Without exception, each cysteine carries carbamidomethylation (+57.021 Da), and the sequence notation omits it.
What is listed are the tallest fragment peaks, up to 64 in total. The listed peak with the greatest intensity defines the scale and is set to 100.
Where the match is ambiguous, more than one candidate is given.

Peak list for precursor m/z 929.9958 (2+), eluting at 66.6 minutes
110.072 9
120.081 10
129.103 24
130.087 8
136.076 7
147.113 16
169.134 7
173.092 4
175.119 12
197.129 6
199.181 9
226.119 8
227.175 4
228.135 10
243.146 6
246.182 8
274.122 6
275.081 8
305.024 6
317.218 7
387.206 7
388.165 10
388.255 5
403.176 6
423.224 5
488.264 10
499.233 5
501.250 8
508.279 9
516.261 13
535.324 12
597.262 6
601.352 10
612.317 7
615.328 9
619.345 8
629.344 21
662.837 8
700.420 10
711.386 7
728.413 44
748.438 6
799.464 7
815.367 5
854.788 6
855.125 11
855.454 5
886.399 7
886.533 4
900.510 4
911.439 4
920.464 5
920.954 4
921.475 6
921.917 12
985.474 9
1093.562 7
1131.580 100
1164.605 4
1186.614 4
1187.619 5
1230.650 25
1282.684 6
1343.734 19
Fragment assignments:
147.11: y1
246.18: y2
317.22: y3
388.26: y4
535.32: y5
748.44: y7
1131.58: y11
1230.65: y12
1343.73: y13
243.15: b2
403.18: b3
516.26: b4
629.34: b5
728.41: b6
662.84: b12^2+
129.10: y1-H2O
130.09: y1-NH3
226.12: b2-NH3
499.23: b4-NH3
612.32: b5-NH3
711.39: b6-NH3
488.26: a4
601.35: a5
700.42: a6
921.48: parent-NH3^2+
169.13: internal VP-CO
197.13: internal VP
199.18: internal II-CO
227.18: internal II
274.12: internal CI
275.08: internal NC
387.21: internal CII
388.17: internal NCI
501.25: internal NCII
597.26: internal PNGDNV
120.08: immonium F
Match: KNCIIVPNGDNVFAAVK, probability 99%
Modifications: only the fixed ones
Elemental formula: C82H135N23O24S
Monoisotopic mass: 1857.9771 Da
Error: -0.0 ppm
Share of listed intensity explained: 71%
Bond coverage: 11 of 16
Order not fixed by the main ion series: K1-N2, P7-D10, N11-V12

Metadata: The sample was obtained from Homo sapiens. The sample: material: bladder tissue; method: LC-MS/MS, Q Exactive HF. Peptides were generated by digestion with trypsin. The method of fragmentation was HCD.